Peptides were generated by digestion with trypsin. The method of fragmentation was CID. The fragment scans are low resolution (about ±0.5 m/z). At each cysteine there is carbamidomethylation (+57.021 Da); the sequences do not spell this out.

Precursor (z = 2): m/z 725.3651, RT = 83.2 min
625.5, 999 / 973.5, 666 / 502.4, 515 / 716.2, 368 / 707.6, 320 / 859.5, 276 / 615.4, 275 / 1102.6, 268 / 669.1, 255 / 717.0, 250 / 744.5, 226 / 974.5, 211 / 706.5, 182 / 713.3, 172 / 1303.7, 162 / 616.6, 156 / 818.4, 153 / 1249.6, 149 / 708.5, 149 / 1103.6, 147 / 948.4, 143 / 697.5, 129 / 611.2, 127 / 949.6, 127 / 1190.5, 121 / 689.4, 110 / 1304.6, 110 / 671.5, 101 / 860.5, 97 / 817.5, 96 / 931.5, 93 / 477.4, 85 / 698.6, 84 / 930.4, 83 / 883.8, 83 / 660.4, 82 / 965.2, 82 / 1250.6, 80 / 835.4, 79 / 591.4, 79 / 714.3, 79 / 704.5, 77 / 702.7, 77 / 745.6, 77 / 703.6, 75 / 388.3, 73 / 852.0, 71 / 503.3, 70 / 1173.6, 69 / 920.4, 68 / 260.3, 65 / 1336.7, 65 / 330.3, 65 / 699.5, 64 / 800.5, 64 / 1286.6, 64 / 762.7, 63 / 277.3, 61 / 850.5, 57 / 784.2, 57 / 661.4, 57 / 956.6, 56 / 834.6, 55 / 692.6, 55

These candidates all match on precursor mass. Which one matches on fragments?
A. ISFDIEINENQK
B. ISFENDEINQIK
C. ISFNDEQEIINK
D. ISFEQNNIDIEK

B, that is, ISFENDEINQIK.

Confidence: high, 99%
Fragment annotation: 260.3 (y2), 330.3 (b3-18), 388.3 (y3), 477.4 (b4), 502.4 (y4), 503.3 (y4 iso1), 591.4 (b5), 615.4 (y5), 625.5 (y10^2), 669.1 (y11^2), 716.2 (parent-18^2), 744.5 (y6), 745.6 (y6 iso1), 817.5 (b7-18), 818.4 (b7-17), 835.4 (b7), 859.5 (y7), 860.5 (y7 iso1), 920.4 (a8), 930.4 (b8-18), 931.5 (b8-17), 948.4 (b8), 956.6 (y8-17), 973.5 (y8), 974.5 (y8 iso1), 1102.6 (y9), 1103.6 (y9 iso1), 1173.6 (b10-17), 1190.5 (b10), 1249.6 (y10), 1250.6 (y10 iso1), 1286.6 (b11-17), 1303.7 (b11), 1304.6 (b11 iso1), 1336.7 (y11)